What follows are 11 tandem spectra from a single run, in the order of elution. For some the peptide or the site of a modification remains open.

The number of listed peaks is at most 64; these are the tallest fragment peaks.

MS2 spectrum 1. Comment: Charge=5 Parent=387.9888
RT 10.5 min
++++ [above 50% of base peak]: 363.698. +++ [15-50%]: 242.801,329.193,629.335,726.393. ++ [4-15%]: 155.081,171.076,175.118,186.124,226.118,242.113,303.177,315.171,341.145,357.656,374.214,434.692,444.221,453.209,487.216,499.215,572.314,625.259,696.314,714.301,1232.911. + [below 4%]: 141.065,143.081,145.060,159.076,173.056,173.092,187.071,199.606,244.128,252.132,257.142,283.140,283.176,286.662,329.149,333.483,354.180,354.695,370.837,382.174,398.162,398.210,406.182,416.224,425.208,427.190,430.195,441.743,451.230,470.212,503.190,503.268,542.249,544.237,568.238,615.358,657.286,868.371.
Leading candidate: GDKGEP[Oxidation]GGPGADGVPGKDGPR [more likely than not]
Annotated peaks: 145.060 [a2]; 155.081 [internal GP]; 159.076 [internal GE-CO]; 171.076 [b4-NH3++]; 173.056 [b2]; 175.118 [y1]; 186.124 [internal KG]; 187.071 [internal GE]; 226.118 [internal PGA]; 242.801 [y7+++]; 244.128 [internal DK]; 283.140 [b3-H2O]; 283.176 [internal PGK]; 286.662 [y5++]; 315.171 [y6++]; 329.149 [b7++]; 329.193 [y3]; 341.145 [b4-NH3]; 354.695 [y7-H2O++]; 357.656 [b8++]; 363.698 [y7++]; 382.174 [internal P[Oxidation]GGPG]; 406.182 [b9++]; 427.190 [y4-NH3]; 430.195 [internal DKGE]; 434.692 [b10++]; 441.743 [y9++]; 444.221 [y4]; 453.209 [internal P[Oxidation]GGPGA]; 470.212 [b11++]; 487.216 [b5]; 572.314 [y5]; 629.335 [y6]; 657.286 [b7]; 714.301 [b8]; 726.393 [y7]; 868.371 [b10]

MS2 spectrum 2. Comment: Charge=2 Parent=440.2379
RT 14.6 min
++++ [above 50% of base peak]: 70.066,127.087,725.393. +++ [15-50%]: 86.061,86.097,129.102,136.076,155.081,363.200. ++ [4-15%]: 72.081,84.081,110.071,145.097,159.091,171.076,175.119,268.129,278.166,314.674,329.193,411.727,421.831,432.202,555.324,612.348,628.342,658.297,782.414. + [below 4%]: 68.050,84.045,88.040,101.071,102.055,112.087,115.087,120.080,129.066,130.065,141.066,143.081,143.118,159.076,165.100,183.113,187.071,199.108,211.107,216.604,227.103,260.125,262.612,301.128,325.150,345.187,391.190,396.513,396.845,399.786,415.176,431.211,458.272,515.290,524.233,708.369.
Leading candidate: GPP[Oxidation]GPP[Oxidation]GLR [more likely than not]
Annotated peaks: 70.066 [Imm-P]; 86.097 [Imm-L/I]; 112.087 [Imm-R-NH3]; 127.087 [a2]; 143.081 [internal P[Oxidation]G-CO]; 155.081 [b2]; 171.076 [internal P[Oxidation]G]; 175.119 [y1]; 183.113 [internal PP[Oxidation]-CO]; 211.107 [internal PP[Oxidation]]; 268.129 [b3]; 278.166 [y5++]; 325.150 [b4]; 363.200 [y7++]; 411.727 [y8++]; 458.272 [y4]; 555.324 [y5]; 612.348 [y6]; 708.369 [y7-NH3]; 725.393 [y7]

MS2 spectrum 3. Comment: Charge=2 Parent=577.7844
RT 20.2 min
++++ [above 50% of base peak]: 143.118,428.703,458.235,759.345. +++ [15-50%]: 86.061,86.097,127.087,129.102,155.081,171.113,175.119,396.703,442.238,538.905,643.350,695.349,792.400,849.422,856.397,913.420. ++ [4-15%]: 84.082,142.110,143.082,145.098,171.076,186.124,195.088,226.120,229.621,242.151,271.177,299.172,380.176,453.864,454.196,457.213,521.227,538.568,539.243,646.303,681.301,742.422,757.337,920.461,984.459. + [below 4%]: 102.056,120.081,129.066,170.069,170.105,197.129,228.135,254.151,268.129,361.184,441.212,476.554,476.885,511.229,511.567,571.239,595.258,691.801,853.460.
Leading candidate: GLAGPP[Oxidation]GMP[Oxidation]GP[Oxidation]R [more likely than not]
Annotated peaks: 86.097 [Imm-L/I]; 127.087 [internal GP-CO]; 129.066 [internal AG]; 143.082 [internal P[Oxidation]G-CO]; 143.118 [a2]; 155.081 [internal GP]; 171.076 [internal P[Oxidation]G]; 171.113 [b2]; 175.119 [y1]; 226.120 [internal AGP]; 242.151 [b3]; 268.129 [internal GPP[Oxidation]]; 271.177 [a4]; 299.172 [b4]; 380.176 [y7++]; 428.703 [y8++]; 441.212 [y4-NH3]; 457.213 [y9++]; 458.235 [y4]; 646.303 [y6]; 759.345 [y7]; 856.397 [y8]; 913.420 [y9]; 984.459 [y10]

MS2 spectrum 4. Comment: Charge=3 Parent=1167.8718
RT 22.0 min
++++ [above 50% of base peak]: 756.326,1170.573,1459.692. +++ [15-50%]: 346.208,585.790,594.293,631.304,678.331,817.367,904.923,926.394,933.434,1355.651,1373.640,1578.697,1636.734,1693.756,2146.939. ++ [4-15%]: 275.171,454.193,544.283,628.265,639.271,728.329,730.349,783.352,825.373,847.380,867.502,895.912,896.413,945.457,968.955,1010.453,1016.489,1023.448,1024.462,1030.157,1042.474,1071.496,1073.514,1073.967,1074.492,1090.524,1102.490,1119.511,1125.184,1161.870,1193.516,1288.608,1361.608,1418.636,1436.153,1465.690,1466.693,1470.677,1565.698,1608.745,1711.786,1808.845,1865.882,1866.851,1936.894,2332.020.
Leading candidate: GAP[Oxidation]GDRGEP[Oxidation]GPP[Oxidation]GPAGFAGPP[Oxidation]GADGQPGAKGEP[Oxidation]GDAGAK [more likely than not]
Annotated peaks: 275.171 [y3]; 346.208 [y4]; 454.193 [internal PP[Oxidation]GAD]; 585.790 [y13++]; 628.265 [internal P[Oxidation]GDRGE]; 631.304 [y7]; 678.331 [y15++]; 728.329 [a8]; 756.326 [b8]; 783.352 [b17++]; 817.367 [y9]; 847.380 [b19++]; 895.912 [b20++]; 896.413 [y20-NH3++]; 904.923 [y20++]; 926.394 [b10]; 933.434 [y21++]; 945.457 [y10]; 968.955 [y22++]; 1023.448 [b11]; 1073.514 [y12]; 1073.967 [b24++]; 1102.490 [b25++]; 1125.184 [y37+++]; 1161.870 [precursor-H2O+++]; 1170.573 [y13]; 1193.516 [b13]; 1288.608 [y29++]; 1355.651 [y15]; 1361.608 [b15]; 1373.640 [y31++]; 1418.636 [b16]; 1436.153 [b32++]; 1470.677 [y16]; 1565.698 [b17]; 1578.697 [b35++]; 1608.745 [a18]; 1636.734 [b18]; 1693.756 [b19]; 1711.786 [y19]; 1808.845 [y20]; 1936.894 [y22]; 2146.939 [b24]; 2332.020 [b26]

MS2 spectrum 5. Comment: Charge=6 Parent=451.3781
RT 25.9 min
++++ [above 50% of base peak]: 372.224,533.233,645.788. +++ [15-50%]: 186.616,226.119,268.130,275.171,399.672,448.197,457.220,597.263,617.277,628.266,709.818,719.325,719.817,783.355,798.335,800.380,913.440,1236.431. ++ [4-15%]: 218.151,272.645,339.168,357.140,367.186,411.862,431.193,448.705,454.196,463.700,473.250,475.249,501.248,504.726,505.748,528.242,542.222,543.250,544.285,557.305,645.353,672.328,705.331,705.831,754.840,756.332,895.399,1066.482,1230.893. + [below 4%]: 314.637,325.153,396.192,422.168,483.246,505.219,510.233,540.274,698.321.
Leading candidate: GAP[Oxidation]GDRGEP[Oxidation]GPP[Oxidation]GPAGFAGPP[Oxidation]GADGQPGAK [less likely]
Annotated peaks: 186.616 [y4++]; 218.151 [y2]; 226.119 [internal QP]; 268.130 [internal P[Oxidation]GP]; 275.171 [y3]; 325.153 [internal GPP[Oxidation]G]; 339.168 [internal P[Oxidation]GPA]; 357.140 [internal AP[Oxidation]GD]; 372.224 [y4]; 448.705 [y10-NH3++]; 454.196 [internal PP[Oxidation]GAD]; 457.220 [y10++]; 463.700 [b10++]; 501.248 [internal PAGFAG]; 505.748 [y11++]; 540.274 [y6-NH3]; 542.222 [internal P[Oxidation]GADGQ]; 557.305 [y6]; 597.263 [b13++]; 628.266 [internal P[Oxidation]GDRGE]; 645.788 [b14++]; 672.328 [y7]; 709.818 [b16++]; 756.332 [b8]; 783.355 [b17++]; 800.380 [y9]; 913.440 [y10]

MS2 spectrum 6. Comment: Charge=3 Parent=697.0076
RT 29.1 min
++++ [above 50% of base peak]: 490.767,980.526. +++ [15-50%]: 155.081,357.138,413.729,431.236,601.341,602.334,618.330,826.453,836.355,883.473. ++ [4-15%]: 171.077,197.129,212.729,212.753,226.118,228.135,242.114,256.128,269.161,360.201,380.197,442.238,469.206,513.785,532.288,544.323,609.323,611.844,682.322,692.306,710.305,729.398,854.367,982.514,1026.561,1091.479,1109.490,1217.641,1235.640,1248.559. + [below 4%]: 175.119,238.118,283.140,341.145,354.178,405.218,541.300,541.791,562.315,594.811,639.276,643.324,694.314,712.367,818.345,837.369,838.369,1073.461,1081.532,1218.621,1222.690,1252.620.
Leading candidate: not identified

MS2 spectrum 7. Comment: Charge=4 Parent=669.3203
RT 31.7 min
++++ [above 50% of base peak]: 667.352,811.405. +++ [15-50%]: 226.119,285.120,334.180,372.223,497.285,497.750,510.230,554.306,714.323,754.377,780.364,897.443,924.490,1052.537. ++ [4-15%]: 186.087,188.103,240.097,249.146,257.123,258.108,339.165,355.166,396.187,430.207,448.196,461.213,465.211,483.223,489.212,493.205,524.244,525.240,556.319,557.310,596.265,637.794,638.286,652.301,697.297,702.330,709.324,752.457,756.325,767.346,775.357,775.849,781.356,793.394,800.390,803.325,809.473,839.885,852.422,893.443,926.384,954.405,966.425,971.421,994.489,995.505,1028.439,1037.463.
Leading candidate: GFP[Oxidation]GNPGAP[Oxidation]GSP[Oxidation]GPAGQQGAIGSP[Oxidation]GPAGPR [less likely]
Annotated peaks: 186.087 [internal GQ]; 226.119 [internal PGA]; 240.097 [internal P[Oxidation]GS-H2O]; 249.146 [y5++]; 257.123 [internal QQ]; 258.108 [internal P[Oxidation]GS]; 285.120 [internal P[Oxidation]GN]; 334.180 [y7++]; 339.165 [internal PGAP[Oxidation]]; 396.187 [internal PGAP[Oxidation]G]; 461.213 [a5]; 483.223 [internal PGAP[Oxidation]GS]; 489.212 [b5]; 497.285 [y5]; 510.230 [internal P[Oxidation]GNPGA]; 524.244 [internal P[Oxidation]GPAGQ]; 554.306 [y6]; 667.352 [y7]; 697.297 [b8-NH3]; 714.323 [b8]; 754.377 [y8]; 793.394 [y9-H2O]; 811.405 [y9]; 852.422 [y19++]; 924.490 [y10]; 954.405 [b11-NH3]; 971.421 [b11]; 1052.537 [y12]

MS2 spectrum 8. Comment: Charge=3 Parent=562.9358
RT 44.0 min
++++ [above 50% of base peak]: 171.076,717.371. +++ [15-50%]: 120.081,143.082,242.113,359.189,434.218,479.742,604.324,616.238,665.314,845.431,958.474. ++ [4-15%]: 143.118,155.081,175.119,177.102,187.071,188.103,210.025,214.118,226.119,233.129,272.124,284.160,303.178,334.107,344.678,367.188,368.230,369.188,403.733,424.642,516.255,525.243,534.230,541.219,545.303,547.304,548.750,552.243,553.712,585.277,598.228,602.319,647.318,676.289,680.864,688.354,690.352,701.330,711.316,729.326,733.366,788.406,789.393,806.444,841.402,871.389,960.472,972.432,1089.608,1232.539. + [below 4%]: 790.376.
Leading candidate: GEM[Oxidation]GPAGIP[Oxidation]GAP[Oxidation]GLMGAR [more likely than not]; alternatively GEMGP[Oxidation]AGIP[Oxidation]GAP[Oxidation]GLMGAR [less likely]
The peaks do not settle the modification site.
Annotated peaks (best match): 143.082 [internal P[Oxidation]G-CO]; 155.081 [internal GP]; 171.076 [internal P[Oxidation]G]; 175.119 [y1]; 187.071 [b2]; 226.119 [internal GPA]; 242.113 [internal P[Oxidation]GA]; 284.160 [internal GIP[Oxidation]]; 303.178 [y3]; 334.107 [b3]; 359.189 [y7++]; 434.218 [y4]; 479.742 [y10++]; 547.304 [y5]; 552.243 [b7-CH4SO]; 598.228 [b7-H2O]; 604.324 [y6]; 616.238 [b7]; 701.330 [a8]; 711.316 [b8-H2O]; 717.371 [y7]; 729.326 [b8]; 788.406 [y8]; 845.431 [y9]; 958.474 [y10]

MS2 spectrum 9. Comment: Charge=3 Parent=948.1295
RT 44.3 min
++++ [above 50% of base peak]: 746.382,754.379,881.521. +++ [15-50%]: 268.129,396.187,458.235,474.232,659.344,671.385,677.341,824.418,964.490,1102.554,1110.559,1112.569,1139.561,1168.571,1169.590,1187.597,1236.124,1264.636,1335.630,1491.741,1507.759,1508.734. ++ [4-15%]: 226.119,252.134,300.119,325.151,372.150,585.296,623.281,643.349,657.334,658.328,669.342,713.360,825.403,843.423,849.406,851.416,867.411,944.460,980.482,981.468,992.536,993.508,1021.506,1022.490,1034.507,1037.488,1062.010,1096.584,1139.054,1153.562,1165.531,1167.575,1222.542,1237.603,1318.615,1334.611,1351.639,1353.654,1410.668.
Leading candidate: GEQGPPGPP[Oxidation]GFQGLPGPSGPAGEVGKP[Oxidation]GER [more likely than not]
Annotated peaks: 226.119 [internal GPA]; 252.134 [internal GPP]; 268.129 [internal GPP[Oxidation]]; 300.119 [internal P[Oxidation]GE]; 325.151 [internal GPP[Oxidation]G]; 372.150 [b4]; 396.187 [internal PGPSG]; 474.232 [y4]; 585.296 [y12++]; 623.281 [b7]; 659.344 [y6]; 677.341 [y14++]; 754.379 [y16++]; 843.423 [y27+++]; 1037.488 [b11]; 1062.010 [y22++]; 1110.559 [y23++]; 1112.569 [y11]; 1139.054 [y24++]; 1139.561 [y24++ isotope]; 1165.531 [b12]; 1169.590 [y12]; 1187.597 [y25++]; 1222.542 [b13]; 1236.124 [y26++]; 1264.636 [y27++]; 1318.615 [b14-NH3]; 1334.611 [b29++]; 1335.630 [b14]; 1353.654 [y14]; 1507.759 [y16]

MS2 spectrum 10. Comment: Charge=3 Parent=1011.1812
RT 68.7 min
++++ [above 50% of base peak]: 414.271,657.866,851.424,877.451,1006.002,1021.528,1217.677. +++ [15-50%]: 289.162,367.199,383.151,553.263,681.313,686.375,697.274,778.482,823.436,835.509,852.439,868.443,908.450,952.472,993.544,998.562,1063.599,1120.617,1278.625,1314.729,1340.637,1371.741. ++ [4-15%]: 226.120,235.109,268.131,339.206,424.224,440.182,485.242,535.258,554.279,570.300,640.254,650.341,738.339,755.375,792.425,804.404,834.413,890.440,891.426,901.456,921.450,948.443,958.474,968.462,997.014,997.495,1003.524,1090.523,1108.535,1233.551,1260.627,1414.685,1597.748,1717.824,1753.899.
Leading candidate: GIP[Oxidation]GPVGEQGLP[Oxidation]GSP[Oxidation]GPDGPPGPMGPPGLPGLK [less likely]
Annotated peaks: 268.131 [internal P[Oxidation]GP]; 367.199 [internal P[Oxidation]GPV]; 414.271 [y4]; 553.263 [internal P[Oxidation]GPVGE]; 657.866 [y14++]; 686.375 [y15++]; 778.482 [y8]; 792.425 [y17++]; 823.436 [a9]; 834.413 [b9-NH3]; 835.509 [y9]; 851.424 [b9]; 868.443 [y19-H2O++]; 877.451 [y19++]; 890.440 [b10-H2O]; 891.426 [b10-NH3]; 908.450 [b10]; 997.014 [y22-H2O++]; 997.495 [y22-NH3++]; 1003.524 [b11-H2O]; 1006.002 [y22++]; 1021.528 [b11]; 1063.599 [y11]; 1120.617 [y12]; 1217.677 [y13]; 1260.627 [b14-H2O]; 1278.625 [b14]; 1314.729 [y14]; 1371.741 [y15]; 1717.824 [b19]; 1753.899 [y19]

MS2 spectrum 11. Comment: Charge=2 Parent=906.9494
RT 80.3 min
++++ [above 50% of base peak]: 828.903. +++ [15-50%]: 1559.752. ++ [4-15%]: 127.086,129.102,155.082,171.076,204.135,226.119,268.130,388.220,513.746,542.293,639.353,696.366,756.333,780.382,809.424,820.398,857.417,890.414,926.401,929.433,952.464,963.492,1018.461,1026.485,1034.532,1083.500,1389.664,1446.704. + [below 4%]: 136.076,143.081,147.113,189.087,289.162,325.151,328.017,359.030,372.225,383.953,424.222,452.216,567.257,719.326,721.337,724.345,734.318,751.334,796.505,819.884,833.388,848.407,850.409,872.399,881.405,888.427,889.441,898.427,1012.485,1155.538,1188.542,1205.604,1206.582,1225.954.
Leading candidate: VGPP[Oxidation]GPSGNAGPP[Oxidation]GPP[Oxidation]GPAGK [more likely than not]
Annotated peaks: 127.086 [internal GP-CO]; 129.102 [a2]; 143.081 [internal P[Oxidation]G-CO]; 147.113 [y1]; 155.082 [internal GP]; 171.076 [internal P[Oxidation]G]; 204.135 [y2]; 226.119 [internal AGP]; 268.130 [internal GPP[Oxidation]]; 325.151 [internal GPP[Oxidation]G]; 372.225 [y4]; 424.222 [b5]; 452.216 [internal PP[Oxidation]GPS]; 542.293 [y6]; 639.353 [y7]; 696.366 [y8]; 780.382 [y18++]; 809.424 [y9]; 819.884 [y19-H2O++]; 820.398 [y19-NH3++]; 828.903 [y19++]; 833.388 [b10-NH3]; 848.407 [y20-H2O++]; 850.409 [b10]; 857.417 [y20++]; 889.441 [y10-NH3]; 890.414 [b11-NH3]; 898.427 [precursor-NH3++]; 963.492 [y11]; 1034.532 [y12]; 1205.604 [y14]; 1389.664 [y16]; 1446.704 [y17]; 1559.752 [y18]

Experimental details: In terms of species, the sample is from Homo sapiens. Digestion protease: trypsin. Instrument = Q Exactive.